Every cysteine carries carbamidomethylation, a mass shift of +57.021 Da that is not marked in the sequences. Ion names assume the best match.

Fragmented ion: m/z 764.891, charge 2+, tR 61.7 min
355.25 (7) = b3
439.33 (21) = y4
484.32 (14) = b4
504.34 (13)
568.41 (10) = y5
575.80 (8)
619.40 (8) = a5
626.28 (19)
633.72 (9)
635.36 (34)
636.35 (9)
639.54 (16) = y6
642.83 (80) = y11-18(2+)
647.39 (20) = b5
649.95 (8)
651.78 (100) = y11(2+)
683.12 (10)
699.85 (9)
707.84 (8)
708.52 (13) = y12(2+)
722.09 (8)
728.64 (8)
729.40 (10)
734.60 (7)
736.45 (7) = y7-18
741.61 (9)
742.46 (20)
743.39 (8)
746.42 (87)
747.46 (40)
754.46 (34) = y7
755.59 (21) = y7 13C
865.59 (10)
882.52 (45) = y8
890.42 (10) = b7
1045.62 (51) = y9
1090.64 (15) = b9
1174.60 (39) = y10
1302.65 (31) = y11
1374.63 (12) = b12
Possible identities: {"IIQEYQDAEGNLK[Label:13C(6)15N(2)]": "high, 99%"}
Formula: C60[13C]6H105N15[15N]2O24
Calculated monoisotopic mass: 1527.7660 Da
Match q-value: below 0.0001
Protein match: Glutamine--fructose-6-phosphate aminotransferase [isomerizing] (glmS, P64227)
Organism: Staphylococcus aureus
Precursor neutral mass: 1527.767 Da

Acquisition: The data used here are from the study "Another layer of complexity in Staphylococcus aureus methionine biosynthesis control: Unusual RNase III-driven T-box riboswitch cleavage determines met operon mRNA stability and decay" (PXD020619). The sample analysed here came from Staphylococcus aureus subsp. aureus str. Newman. The digestion used trypsin. The fragments were produced by CID. Fragment masses are of low resolution, good to about 0.5 m/z.